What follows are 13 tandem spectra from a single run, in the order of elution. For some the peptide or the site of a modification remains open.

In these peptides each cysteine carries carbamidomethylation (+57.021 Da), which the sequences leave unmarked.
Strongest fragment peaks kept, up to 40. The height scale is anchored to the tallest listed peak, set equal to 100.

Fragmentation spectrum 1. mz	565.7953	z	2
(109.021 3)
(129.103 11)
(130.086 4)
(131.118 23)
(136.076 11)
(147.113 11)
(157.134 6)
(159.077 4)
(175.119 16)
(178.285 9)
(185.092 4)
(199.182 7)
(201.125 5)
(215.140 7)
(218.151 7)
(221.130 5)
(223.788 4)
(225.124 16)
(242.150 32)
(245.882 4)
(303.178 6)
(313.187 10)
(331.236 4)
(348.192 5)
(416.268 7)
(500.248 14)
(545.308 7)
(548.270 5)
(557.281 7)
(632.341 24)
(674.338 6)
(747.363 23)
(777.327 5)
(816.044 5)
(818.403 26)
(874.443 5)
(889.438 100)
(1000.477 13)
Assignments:
| m/z | ion |
|---|---|
| 175.119 | y1 +R |
| 303.178 | y2 +Q |
| 545.308 | y4 +EL |
| 632.341 | y5 +S |
| 747.363 | y6 +N(deam) |
| 818.403 | y7 +A |
| 889.438 | y8 +A |
| 242.150 | b2 +LQ |
| 313.187 | b3 +A |
| 1000.477 | y9-NH3 |
| 500.248 | y9-H2O²⁺ |
| 225.124 | b2-NH3 |
| 557.281 | prec-NH3²⁺ |
Call: LQAAN(deam)SELQR
Est. probability: 99%
Lower-ranked matches: -
Modified residues: deamidation on N5
Formula: C46H79N15O18
Precursor neutral mass: 1129.576 Da
Stretches of unproven order: L1-Q2, E7-L8

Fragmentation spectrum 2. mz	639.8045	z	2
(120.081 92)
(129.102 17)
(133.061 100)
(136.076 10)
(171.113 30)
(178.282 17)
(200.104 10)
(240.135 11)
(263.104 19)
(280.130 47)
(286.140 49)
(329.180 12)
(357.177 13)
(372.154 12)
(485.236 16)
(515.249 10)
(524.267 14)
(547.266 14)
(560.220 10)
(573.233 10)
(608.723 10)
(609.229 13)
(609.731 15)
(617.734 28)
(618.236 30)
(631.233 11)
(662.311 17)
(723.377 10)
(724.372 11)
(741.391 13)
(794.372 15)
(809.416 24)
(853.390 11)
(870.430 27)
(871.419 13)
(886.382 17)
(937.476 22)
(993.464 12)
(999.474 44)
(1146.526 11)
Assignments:
| m/z | ion |
|---|---|
| 133.061 | y1 +N |
| 280.130 | y2 +F |
| 794.372 | y6 |
| 993.464 | y8 +AQ |
| 171.113 | b2 +LG |
| 286.140 | b3 +D |
| 357.177 | b4 +A |
| 485.236 | b5 +Q |
| 741.391 | b7 +KQ |
| 870.430 | b8 +E |
| 999.474 | b9 +E |
| 263.104 | y2-NH3 |
| 723.377 | b7-H2O |
| 329.180 | a4 |
| 200.104 | int(AQ) |
| 372.154 | int(GDAQ) |
| 515.249 | int(KQEE) |
| 120.081 | imm F |
Call: LGDAQKQEEFN
Est. probability: 99%
Lower-ranked matches: -
Modified residues: none
Formula: C54H83N15O21
Precursor neutral mass: 1277.594 Da
Stretches of unproven order: L1-G2, K6-Q7

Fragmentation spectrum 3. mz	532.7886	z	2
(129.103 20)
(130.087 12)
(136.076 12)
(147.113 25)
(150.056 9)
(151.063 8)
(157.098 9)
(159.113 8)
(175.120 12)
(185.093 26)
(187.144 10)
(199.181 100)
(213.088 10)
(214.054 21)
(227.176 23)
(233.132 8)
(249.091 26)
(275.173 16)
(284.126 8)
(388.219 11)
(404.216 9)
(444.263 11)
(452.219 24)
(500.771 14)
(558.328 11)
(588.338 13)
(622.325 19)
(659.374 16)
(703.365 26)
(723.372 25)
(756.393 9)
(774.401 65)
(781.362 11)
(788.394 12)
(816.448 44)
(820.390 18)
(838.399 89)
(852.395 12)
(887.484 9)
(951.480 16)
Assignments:
| m/z | ion |
|---|---|
| 147.113 | y1 +K |
| 452.219 | y4 +GM(ox)T |
| 622.325 | y6 +GI |
| 723.372 | y7 +T |
| 838.399 | y8 +D |
| 951.480 | y9 +L |
| 227.176 | b2 +IL |
| 129.103 | y1-H2O |
| 130.087 | y1-NH3 |
| 388.219 | y4-CH4SO |
| 558.328 | y6-CH4SO |
| 659.374 | y7-CH4SO |
| 774.401 | y8-CH4SO |
| 820.390 | y8-H2O |
| 887.484 | y9-CH4SO |
| 199.181 | a2 |
| 249.091 | int(M(ox)T) |
Call: ILDTGIGM(ox)TK
Est. probability: 99%
Lower-ranked matches: -
Modified residues: oxidation on M8
Formula: C45H81N11O16S
Precursor neutral mass: 1063.563 Da
Stretches of unproven order: G5-I6, G7-T9

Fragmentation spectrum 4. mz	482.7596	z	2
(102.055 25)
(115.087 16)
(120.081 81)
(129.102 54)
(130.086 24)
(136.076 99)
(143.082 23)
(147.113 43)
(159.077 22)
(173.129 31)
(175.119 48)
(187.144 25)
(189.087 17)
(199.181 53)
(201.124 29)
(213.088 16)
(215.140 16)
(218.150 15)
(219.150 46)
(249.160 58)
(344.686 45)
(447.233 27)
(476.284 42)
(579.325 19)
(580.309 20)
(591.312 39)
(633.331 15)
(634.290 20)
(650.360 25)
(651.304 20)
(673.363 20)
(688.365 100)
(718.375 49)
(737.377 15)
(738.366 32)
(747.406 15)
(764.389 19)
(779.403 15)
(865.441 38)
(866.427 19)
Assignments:
| m/z | ion |
|---|---|
| 147.113 | y1 +K |
| 651.304 | y5 |
| 764.389 | y6 +I |
| 865.441 | y7 +T |
| 201.124 | b2 +VT |
| 129.102 | y1-H2O |
| 130.086 | y1-NH3 |
| 634.290 | y5-NH3 |
| 173.129 | a2 |
| 120.081 | imm F |
Call: VTIQNFN(deam)K
Est. probability: 65%
Lower-ranked matches: VTIQN(deam)FNK [30%]
These differ only in where the modification sits.
Precursor neutral mass: 963.505 Da

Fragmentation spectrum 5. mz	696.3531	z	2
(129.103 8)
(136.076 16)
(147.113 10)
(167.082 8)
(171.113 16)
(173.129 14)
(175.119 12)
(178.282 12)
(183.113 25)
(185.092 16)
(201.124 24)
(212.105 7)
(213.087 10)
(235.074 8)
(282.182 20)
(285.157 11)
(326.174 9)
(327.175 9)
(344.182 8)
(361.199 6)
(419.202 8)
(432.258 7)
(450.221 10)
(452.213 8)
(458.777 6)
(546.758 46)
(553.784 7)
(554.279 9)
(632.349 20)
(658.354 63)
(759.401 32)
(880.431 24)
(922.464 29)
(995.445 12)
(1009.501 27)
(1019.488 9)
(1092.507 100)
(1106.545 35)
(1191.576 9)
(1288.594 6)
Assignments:
| m/z | ion |
|---|---|
| 175.119 | y1 +R |
| 432.258 | y4 +VSA |
| 658.354 | y6 +PE |
| 759.401 | y7 +T |
| 922.464 | y8 +Y |
| 1009.501 | y9 +S |
| 1106.545 | y10 +P |
| 553.784 | y10²⁺ |
| 171.113 | b2 +LG |
| 285.157 | b3 +N |
| 452.213 | b5-NH3 |
| 326.174 | int(PEV) |
| 136.076 | imm Y |
Call: LGNPSYTPEVSAR with an M+1 precursor
Est. probability: 95%
Lower-ranked matches: -
Modified residues: none
Formula: C60H95N17O21
Precursor neutral mass: 1390.692 Da (M+1 peak)
Stretches of unproven order: L1-G2, P8-E9, V10-A12

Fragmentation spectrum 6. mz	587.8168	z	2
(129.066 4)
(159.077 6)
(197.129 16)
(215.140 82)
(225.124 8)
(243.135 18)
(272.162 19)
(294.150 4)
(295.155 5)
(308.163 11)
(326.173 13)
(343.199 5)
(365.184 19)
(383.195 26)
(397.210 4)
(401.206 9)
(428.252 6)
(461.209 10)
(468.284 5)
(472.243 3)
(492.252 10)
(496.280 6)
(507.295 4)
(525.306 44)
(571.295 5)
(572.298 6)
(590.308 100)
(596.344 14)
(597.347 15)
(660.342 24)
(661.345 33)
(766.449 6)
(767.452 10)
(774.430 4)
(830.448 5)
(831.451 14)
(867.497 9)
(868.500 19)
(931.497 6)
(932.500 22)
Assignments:
| m/z | ion |
|---|---|
| 294.150 | y2 +M(ox)K |
| 492.252 | y4 +PT |
| 295.155 | y5²⁺ +P |
| 660.342 | y6 +A |
| 931.497 | y9 +ASL |
| 243.135 | b2 +EI |
| 401.206 | b4 +AS |
| 428.252 | y4-CH4SO |
| 525.306 | y5-CH4SO |
| 571.295 | y5-H2O |
| 596.344 | y6-CH4SO |
| 867.497 | y9-CH4SO |
| 225.124 | b2-H2O |
| 383.195 | b4-H2O |
| 496.280 | b5-H2O |
| 215.140 | a2 |
| 272.162 | int(IAS) |
| 343.199 | int(ASLA) |
| 572.298 | y5-H2O iso1 |
| 597.347 | y6-CH4SO iso1 |
| 661.345 | y6 iso1 |
| 868.500 | y9-CH4SO iso1 |
| 932.500 | y9 iso1 |
Call: EIASLAPPTM(ox)K with an M+1 precursor
Est. probability: 99%
Lower-ranked matches: -
Modified residues: oxidation on M10
Formula: C51H88N12O17S
Precursor neutral mass: 1173.619 Da (M+1 peak)
Stretches of unproven order: E1-I2, A3-S4, P8-T9, M10-K11

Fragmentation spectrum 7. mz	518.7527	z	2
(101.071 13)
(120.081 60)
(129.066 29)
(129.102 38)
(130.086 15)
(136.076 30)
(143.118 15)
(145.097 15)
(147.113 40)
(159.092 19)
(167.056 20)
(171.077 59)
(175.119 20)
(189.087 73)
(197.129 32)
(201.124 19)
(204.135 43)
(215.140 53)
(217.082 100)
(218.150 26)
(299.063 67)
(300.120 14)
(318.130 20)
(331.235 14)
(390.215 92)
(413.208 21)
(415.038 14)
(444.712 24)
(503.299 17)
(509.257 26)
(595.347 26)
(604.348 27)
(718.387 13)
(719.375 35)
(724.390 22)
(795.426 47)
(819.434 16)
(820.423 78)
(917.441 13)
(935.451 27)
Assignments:
| m/z | ion |
|---|---|
| 147.113 | y1 +K |
| 204.135 | y2 +G |
| 390.215 | y3 +W |
| 503.299 | y4 +I |
| 604.348 | y5 +T |
| 719.375 | y6 +D |
| 820.423 | y7 +T |
| 935.451 | y8 +N(deam) |
| 217.082 | b2 +TN(deam) |
| 318.130 | b3 +T |
| 129.102 | y1-H2O |
| 130.086 | y1-NH3 |
| 917.441 | y8-H2O |
| 300.120 | b3-H2O |
| 189.087 | a2 |
| 197.129 | int(TI-H2O) |
| 215.140 | int(TI) |
| 159.092 | imm W |
Call: TN(deam)TDTIWGK
Est. probability: 99%
Lower-ranked matches: -
Modified residues: deamidation on N2
Formula: C45H69N11O17
Precursor neutral mass: 1035.491 Da
Stretches of unproven order: none

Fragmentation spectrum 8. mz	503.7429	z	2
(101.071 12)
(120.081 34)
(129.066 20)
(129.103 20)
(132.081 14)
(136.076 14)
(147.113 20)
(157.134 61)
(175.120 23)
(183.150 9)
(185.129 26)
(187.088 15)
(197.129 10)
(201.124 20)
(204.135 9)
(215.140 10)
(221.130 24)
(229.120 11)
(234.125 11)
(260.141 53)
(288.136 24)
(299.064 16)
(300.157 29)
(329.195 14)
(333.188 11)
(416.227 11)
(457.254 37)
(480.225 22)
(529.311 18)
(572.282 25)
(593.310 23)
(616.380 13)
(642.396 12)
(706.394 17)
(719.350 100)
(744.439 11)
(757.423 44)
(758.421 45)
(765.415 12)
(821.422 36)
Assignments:
| m/z | ion |
|---|---|
| 175.120 | y1 +R |
| 329.195 | y3 +PG |
| 457.254 | y4 +Q |
| 572.282 | y5 +N(deam) |
| 719.350 | y6 +F |
| 288.136 | b2 +TW |
| 260.141 | a2 |
| 101.071 | imm Q |
| 120.081 | imm F |
Call: TWFN(deam)QPGR
Est. probability: 98%
Lower-ranked matches: -
Modified residues: deamidation on N4
Formula: C46H63N13O13
Precursor neutral mass: 1005.471 Da
Stretches of unproven order: T1-W2, P6-G7

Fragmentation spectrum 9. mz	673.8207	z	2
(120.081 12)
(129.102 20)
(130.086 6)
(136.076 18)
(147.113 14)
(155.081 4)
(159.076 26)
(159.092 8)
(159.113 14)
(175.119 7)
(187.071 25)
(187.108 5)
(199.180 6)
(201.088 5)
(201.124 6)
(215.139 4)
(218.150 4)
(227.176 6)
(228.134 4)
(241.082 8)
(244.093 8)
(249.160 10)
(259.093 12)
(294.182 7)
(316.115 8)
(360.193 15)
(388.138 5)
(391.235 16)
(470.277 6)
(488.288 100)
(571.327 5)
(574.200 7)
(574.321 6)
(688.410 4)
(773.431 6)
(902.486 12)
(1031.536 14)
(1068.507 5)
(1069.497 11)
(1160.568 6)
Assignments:
| m/z | ion |
|---|---|
| 147.113 | y1 +K |
| 773.431 | y7 |
| 902.486 | y8 +E |
| 1031.536 | y9 +E |
| 1160.568 | y10 +E |
| 187.071 | b2 +Q(deam)G |
| 316.115 | b3 +E |
| 574.200 | b5 +EE |
| 129.102 | y1-H2O |
| 130.086 | y1-NH3 |
| 159.076 | a2 |
| 388.138 | int(EEE) |
Call: Q(deam)GEEEDAEVIVK
Est. probability: 85%
Lower-ranked matches: -
Modified residues: deamidation on Q1
Formula: C56H91N13O25
Precursor neutral mass: 1345.627 Da
Stretches of unproven order: Q1-G2, D6-V11

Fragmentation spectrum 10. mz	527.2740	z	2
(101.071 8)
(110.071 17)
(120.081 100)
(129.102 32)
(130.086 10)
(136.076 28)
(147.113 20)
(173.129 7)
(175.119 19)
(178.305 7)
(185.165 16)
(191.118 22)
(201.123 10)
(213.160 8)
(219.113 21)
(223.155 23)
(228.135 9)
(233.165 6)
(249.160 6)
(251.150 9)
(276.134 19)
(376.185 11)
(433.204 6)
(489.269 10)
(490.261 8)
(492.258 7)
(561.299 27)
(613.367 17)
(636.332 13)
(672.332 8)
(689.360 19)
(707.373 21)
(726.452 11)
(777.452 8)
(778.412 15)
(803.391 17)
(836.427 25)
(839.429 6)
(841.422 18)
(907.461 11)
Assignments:
| m/z | ion |
|---|---|
| 147.113 | y1 +K |
| 376.185 | y3 +ND |
| 489.269 | y4 +L |
| 636.332 | y5 +F |
| 707.373 | y6 +A |
| 778.412 | y7 +A |
| 276.134 | b3 +AGF |
| 129.102 | y1-H2O |
| 130.086 | y1-NH3 |
| 689.360 | y6-H2O |
| 907.461 | y8-H2O |
| 101.071 | a2 |
| 120.081 | imm F |
Call: AGFAAFLNDK
Est. probability: 99%
Lower-ranked matches: -
Modified residues: none
Formula: C49H72N12O14
Precursor neutral mass: 1052.533 Da
Stretches of unproven order: A1-F3, N8-D9

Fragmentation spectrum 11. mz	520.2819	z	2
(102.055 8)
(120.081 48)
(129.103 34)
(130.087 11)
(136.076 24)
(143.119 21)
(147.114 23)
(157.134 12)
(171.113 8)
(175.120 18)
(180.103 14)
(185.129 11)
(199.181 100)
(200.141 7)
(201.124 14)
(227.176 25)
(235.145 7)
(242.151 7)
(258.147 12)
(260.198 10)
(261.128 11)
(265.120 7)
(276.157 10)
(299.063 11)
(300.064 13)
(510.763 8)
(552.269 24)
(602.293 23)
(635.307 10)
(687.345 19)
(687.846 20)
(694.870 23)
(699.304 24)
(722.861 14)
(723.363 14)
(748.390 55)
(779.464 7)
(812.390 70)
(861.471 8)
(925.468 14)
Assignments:
| m/z | ion |
|---|---|
| 147.114 | y1 +K |
| 552.269 | y4 +EEF |
| 699.304 | y5 +M(ox) |
| 812.390 | y6 +L |
| 925.468 | y7 +I |
| 227.176 | b2 +LI |
| 129.103 | y1-H2O |
| 130.087 | y1-NH3 |
| 635.307 | y5-CH4SO |
| 748.390 | y6-CH4SO |
| 861.471 | y7-CH4SO |
| 199.181 | a2 |
| 261.128 | int(LM(ox)) |
| 102.055 | imm E |
| 120.081 | imm F |
Call: LILM(ox)EEFK with an M+1 precursor
Est. probability: 90%
Lower-ranked matches: LILM(ox)EFEK with an M+1 precursor [5%]
Two adjacent residues could be the other way round.
Modified residues: oxidation on M4
Formula: C48H79N9O14S
Precursor neutral mass: 1038.549 Da (M+1 peak)
Stretches of unproven order: E5-F7

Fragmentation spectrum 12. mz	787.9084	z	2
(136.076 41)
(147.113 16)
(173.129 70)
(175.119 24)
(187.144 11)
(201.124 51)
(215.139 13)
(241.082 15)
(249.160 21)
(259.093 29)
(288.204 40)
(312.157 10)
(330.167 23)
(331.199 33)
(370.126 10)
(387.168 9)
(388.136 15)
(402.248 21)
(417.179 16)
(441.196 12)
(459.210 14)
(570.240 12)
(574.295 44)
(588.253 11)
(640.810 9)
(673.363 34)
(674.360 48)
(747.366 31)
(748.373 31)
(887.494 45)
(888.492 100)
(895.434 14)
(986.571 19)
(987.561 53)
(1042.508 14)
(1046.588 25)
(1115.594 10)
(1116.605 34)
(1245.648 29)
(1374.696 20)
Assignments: no assignments
Call: unidentified
Precursor neutral mass: 1573.802 Da

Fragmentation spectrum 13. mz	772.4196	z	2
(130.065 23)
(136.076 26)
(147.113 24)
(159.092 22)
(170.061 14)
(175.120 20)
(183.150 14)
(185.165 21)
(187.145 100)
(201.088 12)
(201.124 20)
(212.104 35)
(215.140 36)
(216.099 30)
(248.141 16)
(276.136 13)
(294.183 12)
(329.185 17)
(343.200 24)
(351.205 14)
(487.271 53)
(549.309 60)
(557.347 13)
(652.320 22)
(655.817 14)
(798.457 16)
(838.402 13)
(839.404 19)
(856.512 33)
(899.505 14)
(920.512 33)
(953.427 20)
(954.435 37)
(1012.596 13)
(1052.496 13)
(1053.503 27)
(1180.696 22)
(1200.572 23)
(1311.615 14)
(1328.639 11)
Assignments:
| m/z | ion |
|---|---|
| 147.113 | y1 +K |
| 487.271 | y4 +PGW |
| 798.457 | y7 +PTL |
| 899.505 | y8 +T |
| 1012.596 | y9 +I |
| 216.099 | b2 +TN |
| 329.185 | b3 +L |
| 159.092 | imm W |
Call: TNLAMITPTLPGWK with an M+1 precursor
Est. probability: 65%
Lower-ranked matches: -
Precursor neutral mass: 1542.825 Da (M+1 peak)

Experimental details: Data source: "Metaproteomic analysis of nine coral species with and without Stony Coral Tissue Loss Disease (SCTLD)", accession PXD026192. The sample: organism: Colpophyllia natans; material: coral nubbin (tissue with skeleton). The protease used was trypsin. The mass spectrometer used for acquisition was Orbitrap Fusion Lumos.